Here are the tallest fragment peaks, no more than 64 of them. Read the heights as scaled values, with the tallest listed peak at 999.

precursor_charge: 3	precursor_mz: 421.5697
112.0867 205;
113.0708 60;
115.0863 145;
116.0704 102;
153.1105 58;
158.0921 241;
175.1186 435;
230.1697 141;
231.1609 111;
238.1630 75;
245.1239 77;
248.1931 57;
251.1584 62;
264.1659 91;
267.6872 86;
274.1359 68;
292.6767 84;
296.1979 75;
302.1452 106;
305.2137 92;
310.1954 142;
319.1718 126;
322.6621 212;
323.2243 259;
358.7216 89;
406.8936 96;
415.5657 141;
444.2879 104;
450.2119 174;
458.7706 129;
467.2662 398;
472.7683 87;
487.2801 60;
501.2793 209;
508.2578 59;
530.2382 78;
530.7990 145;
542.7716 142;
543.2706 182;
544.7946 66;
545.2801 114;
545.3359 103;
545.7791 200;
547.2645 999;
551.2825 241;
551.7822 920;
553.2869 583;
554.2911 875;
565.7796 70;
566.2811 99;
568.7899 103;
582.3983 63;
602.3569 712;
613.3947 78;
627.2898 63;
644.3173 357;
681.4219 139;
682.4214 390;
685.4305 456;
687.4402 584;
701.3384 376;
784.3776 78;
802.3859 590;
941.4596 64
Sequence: (+304.21)-RTGPPMGSR, 99%
PTMs: a TMTpro tag on the N-terminus
Calculated monoisotopic mass: 1261.6886 Da
Bond coverage: 8 of 8
Protein match: Eukaryotic translation initiation factor 4H (EIF4H, Q15056)
Residues: 175-183
Taxon: Homo sapiens
Precursor neutral mass: 1261.687 Da
Fragment ions: y1 = 175.12; y3 = 319.17; y4 = 450.21; y5 = 547.26; y5^2+ = 274.14; y6 = 644.32; y6^2+ = 322.66; y7 = 701.34; y8 = 802.39; b1^2+ = 231.16; b3^2+ = 310.20; b4^2+ = 358.72; b6^2+ = 472.77; b7^2+ = 501.28; b8^2+ = 544.79; y1-NH3 = 158.09; y2-NH3 = 245.12; y3-NH3 = 302.15; y5-NH3 = 530.24; y6-NH3 = 627.29; y8-H2O = 784.38; b2-NH3 = 545.34; b3-NH3 = 602.36; p-H2O^3+ = 415.57; imm(R-NH3) = 112.09; whole tag = 305.21

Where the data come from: Species: Homo sapiens. Recorded for this sample: strain: SK-MEL-28; material: melanoma cells. Protease used: trypsin. The instrument in this experiment was Orbitrap Exploris 480; ions were fragmented by HCD.